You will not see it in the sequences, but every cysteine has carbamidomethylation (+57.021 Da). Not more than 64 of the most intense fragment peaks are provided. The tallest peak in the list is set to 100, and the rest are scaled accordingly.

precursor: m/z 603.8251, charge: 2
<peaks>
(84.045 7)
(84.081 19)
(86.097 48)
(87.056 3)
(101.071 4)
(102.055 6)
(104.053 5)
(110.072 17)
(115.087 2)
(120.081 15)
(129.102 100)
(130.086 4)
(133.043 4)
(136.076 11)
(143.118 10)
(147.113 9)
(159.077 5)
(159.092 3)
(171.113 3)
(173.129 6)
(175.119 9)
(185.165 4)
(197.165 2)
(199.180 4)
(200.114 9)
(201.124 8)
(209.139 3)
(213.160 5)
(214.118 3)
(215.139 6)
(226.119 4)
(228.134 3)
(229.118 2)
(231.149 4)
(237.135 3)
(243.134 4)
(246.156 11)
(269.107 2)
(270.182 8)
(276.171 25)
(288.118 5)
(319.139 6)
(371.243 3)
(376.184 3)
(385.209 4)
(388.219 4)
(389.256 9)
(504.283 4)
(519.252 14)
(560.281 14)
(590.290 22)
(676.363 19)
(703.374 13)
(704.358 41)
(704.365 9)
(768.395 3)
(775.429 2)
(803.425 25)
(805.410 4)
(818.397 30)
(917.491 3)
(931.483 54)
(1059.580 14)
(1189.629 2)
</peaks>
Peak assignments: 175.119 y1+ +R | 246.156 y2+ +A | 519.252 y5+ +GSE | 590.290 y6+ +A | 703.374 y7+ +L | 818.397 y8+ +D | 931.483 y9+ +L | 1059.580 y10+ +K | 276.171 b2+ +FK | 389.256 b3+ +L | 504.283 b4+ +D | 371.243 b3-H2O+ | 288.118 internal-SEA | 84.045 Imm-E-H2O | 84.081 Imm-K-NH3 | 86.097 Imm-L/I | 102.055 Imm-E | 120.081 Imm-F
Call: FKLDLAGSEAR, near certain, 99%
Mods: none; Elemental formula: C53H87N15O17; Calculated monoisotopic mass: 1205.6404 Da; Explained intensity: 44%; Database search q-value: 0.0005; Source protein: VWFA domain-containing protein (NEMVEDRAFT_v1g202566, A7RV23); Position in protein: 248-258; Organism: Nematostella vectensis; Measured neutral mass: 1205.636 Da; Order taken from the database: G7-E9

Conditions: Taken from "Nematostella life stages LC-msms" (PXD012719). The analysed material came from Nematostella vectensis. The protease used was trypsin. These spectra were measured on Q Exactive. These are deconvoluted peaks, so an ion of higher charge, the precursor included, can appear at its 1+ m/z.